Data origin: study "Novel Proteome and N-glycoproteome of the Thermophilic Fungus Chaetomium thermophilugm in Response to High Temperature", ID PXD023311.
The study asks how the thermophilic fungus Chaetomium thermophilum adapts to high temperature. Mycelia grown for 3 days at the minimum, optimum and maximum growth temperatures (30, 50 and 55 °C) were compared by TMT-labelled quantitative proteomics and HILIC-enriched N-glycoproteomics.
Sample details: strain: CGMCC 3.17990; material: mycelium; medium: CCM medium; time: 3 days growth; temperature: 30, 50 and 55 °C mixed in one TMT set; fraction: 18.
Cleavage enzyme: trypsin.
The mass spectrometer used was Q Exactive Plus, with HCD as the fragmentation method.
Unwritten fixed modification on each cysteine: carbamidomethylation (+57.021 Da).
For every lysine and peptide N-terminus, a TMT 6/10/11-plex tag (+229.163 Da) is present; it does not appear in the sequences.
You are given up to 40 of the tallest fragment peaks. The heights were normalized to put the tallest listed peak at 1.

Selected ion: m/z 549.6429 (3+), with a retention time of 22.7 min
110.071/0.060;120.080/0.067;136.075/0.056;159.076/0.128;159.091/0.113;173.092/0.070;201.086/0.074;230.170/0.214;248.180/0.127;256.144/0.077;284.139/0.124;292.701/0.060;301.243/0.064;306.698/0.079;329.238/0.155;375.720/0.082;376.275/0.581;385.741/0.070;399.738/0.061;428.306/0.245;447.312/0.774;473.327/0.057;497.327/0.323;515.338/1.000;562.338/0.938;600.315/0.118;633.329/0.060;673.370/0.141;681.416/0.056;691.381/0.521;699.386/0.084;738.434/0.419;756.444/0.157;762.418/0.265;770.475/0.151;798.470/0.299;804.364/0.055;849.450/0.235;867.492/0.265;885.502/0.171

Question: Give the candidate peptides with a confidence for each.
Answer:
* VVSPWSAEDAK - high

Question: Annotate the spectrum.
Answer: 159.08 -> internal-SA, 159.09 -> imm. W, 173.09 -> internal-AE-CO, 201.09 -> internal-AE, 230.17 -> cleaved tag, 256.14 -> internal-PW-CO, 284.14 -> internal-PW, 301.24 -> a1, 329.24 -> b1, 376.28 -> y1, 428.31 -> b2, 447.31 -> y2, 497.33 -> b3-H2O, 515.34 -> b3, 562.34 -> y3, 673.37 -> y4-H2O, 691.38 -> y4, 762.42 -> y5, 770.48 -> a5, 798.47 -> b5, 849.45 -> y6, 867.49 -> b6-H2O, 885.50 -> b6

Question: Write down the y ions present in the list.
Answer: y1, y2, y3, y4, y5 and y6.